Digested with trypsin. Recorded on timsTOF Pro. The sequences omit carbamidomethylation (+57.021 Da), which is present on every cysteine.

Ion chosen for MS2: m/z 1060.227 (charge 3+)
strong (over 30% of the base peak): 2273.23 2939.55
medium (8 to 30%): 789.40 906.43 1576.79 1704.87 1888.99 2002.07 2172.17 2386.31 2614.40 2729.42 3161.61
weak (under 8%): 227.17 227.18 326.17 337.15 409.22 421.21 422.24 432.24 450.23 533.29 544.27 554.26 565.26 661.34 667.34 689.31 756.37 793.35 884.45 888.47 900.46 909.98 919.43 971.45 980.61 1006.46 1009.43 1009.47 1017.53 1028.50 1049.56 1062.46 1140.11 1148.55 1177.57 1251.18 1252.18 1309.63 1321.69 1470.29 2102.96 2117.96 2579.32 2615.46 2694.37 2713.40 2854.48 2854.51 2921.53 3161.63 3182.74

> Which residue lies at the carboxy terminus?
Lysine, K.

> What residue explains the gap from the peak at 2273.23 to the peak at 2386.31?
A residue mass of 113.08, that of leucine or isoleucine (L/I), matches the observed gap of 113.08.

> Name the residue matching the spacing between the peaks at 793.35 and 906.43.
The peaks are 113.08 apart, matching leucine or isoleucine (L/I) with residue mass 113.08.

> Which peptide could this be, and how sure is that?
(-17.03)-QQPLDNNITGIIALKPAVYEEVQQTPSTK 99%

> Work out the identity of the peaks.
int II at 227.17; int PLD at 326.17; b3 at 337.15; a4 at 422.24; y4 at 432.24; b4 at 450.23; y5 at 533.29; int PLDNN at 554.26; b5 at 565.26; y6 at 661.34; int PLDNNI at 667.34; int PAVYEE at 689.31; y7 at 789.40; b7 at 793.35; y8 at 888.47; y16-H2O 2+ at 900.46; b8 at 906.43; y9 at 1017.53; y19-NH3 2+ at 1049.56; b11 at 1177.57; y11 at 1309.63; y27 2+ at 1470.29; y14 at 1576.79; y15 at 1704.87; y17 at 1888.99; y18 at 2002.07; y20 at 2172.17; y21 at 2273.23; y22 at 2386.31; y24 at 2614.40; y25 at 2729.42; y27-H2O at 2921.53; y27 at 2939.55